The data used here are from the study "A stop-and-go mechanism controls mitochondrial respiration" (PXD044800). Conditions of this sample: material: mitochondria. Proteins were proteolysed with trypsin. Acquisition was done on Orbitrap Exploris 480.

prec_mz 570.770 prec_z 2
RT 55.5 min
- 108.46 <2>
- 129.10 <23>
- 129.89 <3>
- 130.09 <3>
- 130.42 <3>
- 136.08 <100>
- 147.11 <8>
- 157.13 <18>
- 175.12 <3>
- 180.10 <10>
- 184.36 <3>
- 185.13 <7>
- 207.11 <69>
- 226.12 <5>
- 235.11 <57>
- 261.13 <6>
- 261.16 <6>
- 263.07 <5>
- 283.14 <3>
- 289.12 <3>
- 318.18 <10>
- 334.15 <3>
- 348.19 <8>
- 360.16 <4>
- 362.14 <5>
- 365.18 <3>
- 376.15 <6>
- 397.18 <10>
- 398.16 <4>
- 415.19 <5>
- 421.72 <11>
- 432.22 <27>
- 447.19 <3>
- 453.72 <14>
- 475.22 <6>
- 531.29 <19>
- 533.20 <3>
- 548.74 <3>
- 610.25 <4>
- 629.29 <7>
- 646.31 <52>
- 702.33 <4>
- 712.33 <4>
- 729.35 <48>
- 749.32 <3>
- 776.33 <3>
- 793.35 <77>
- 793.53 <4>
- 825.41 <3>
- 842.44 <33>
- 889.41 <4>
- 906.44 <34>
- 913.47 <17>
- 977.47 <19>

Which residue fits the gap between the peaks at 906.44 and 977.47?
With a residue mass of 71.04, alanine (A) matches the gap of 71.03.

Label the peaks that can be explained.
mz,ion
147.11,y1
261.16,y2
318.18,y3
432.22,y4
531.29,y5
646.31,y6
793.35,y7
397.18,y7^2
906.44,y8
453.72,y8^2
977.47,y9
235.11,b2
348.19,b3
610.25,b5
129.10,y1-H2O
130.09,y1-NH3
415.19,y4-NH3
629.29,y6-NH3
729.35,y7-CH4SO
776.33,y7-NH3
365.18,y7-CH4SO^2
842.44,y8-CH4SO
889.41,y8-NH3
421.72,y8-CH4SO^2
913.47,y9-CH4SO
207.11,a2
157.13,internal-AI-CO
185.13,internal-AI
261.13,internal-IM[Oxidation]
263.07,internal-M[Oxidation]D
362.14,internal-M[Oxidation]DV
376.15,internal-IM[Oxidation]D
447.19,internal-AIM[Oxidation]D
475.22,internal-IM[Oxidation]DV
136.08,imm(Y)

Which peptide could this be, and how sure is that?
YAIM[Oxidation]DVNGNK
Estimated probability: 99%

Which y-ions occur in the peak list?
y1, y2, y3, y4, y5, y6, y7, y8 and y9.

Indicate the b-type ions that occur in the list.
b2, b3 and b5.

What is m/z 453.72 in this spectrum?
m/z 453.72 is identified as y8^2, representing the last 8 residues (IMDVNGNK), charge 2+.